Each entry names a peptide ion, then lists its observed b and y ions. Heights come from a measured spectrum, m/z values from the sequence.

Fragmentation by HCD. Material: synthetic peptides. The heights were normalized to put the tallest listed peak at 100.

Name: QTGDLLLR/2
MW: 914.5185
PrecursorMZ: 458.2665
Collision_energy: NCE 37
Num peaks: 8
175.12 100 y1
230.11 3 b2
288.20 72 y2
401.29 75 y3
514.37 96 y4
629.40 19 y5
686.42 66 y6
787.47 18 y7

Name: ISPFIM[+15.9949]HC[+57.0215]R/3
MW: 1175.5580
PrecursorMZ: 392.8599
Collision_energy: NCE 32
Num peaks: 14
175.12 37 y1
201.12 58 b2
236.61 14 y3 2+
310.13 19 y4 2+
335.15 54 y2
366.67 33 y5 2+
440.20 54 y6 2+
445.24 4 b4
472.21 100 y3
488.73 58 y7 2+
532.24 9 y8 2+
619.24 77 y4
732.33 60 y5
879.40 37 y6

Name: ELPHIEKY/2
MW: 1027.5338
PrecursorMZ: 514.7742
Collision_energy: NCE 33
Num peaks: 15
182.08 58 y1
243.13 16 b2
310.18 22 y2
345.18 32 y5 2+
393.71 100 y6 2+
424.24 8 b7 2+
439.22 12 y3
450.25 6 y7 2+
477.25 41 b4
552.30 26 y4
590.33 5 b5
689.36 25 y5
719.37 4 b6
786.41 55 y6
847.47 10 b7

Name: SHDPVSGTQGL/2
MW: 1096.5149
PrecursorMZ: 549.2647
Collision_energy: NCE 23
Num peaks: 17
132.10 75 y1
189.12 94 y2
225.10 17 b2
317.18 38 y3
340.13 29 b3
391.18 29 b8 2+
418.23 8 y4
455.21 15 b9 2+
483.72 79 b10 2+
536.25 100 b5
562.28 48 y6
623.28 38 b6
680.30 27 b7
758.40 6 y8
781.35 65 b8
909.41 85 b9
966.43 38 b10

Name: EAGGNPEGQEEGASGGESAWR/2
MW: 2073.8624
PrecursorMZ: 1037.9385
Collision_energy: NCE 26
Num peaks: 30
175.12 8 y1
361.20 10 y2
429.17 17 b5
432.24 6 y3
519.27 10 y4
526.23 3 b6
648.31 2 y5
655.27 8 b7
705.33 7 y6
712.29 3 b8
762.35 16 y7
823.86 100 y16 2+
840.35 7 b9
849.38 29 y8
880.88 9 y17 2+
909.39 4 y18 2+
920.42 9 y9
937.90 12 y19 2+
969.39 6 b10
973.42 4 y20 2+
977.44 32 y10
1098.43 7 b11
1106.49 24 y11
1226.49 4 b13
1235.53 27 y12
1313.52 2 b14
1363.59 9 y13
1420.61 34 y14
1549.65 6 y15
1646.70 35 y16

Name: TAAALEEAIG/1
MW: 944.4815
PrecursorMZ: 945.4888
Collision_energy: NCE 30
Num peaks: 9
173.09 20 b2
189.12 8 y2
244.13 55 b3
315.17 100 b4
428.25 59 b5
557.29 50 b6
686.34 68 b7
757.37 57 b8
870.46 7 b9

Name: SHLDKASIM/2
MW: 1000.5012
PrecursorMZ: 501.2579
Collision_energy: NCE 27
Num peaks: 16
150.06 24 y1
225.10 100 b2
263.14 13 y2
338.18 22 b3
370.19 7 b7 2+
421.21 3 y4
426.73 29 b8 2+
453.21 5 b4
457.74 33 y8 2+
549.31 6 y5
581.30 8 b5
652.34 14 b6
664.33 25 y6
739.37 19 b7
777.42 74 y7
852.46 14 b8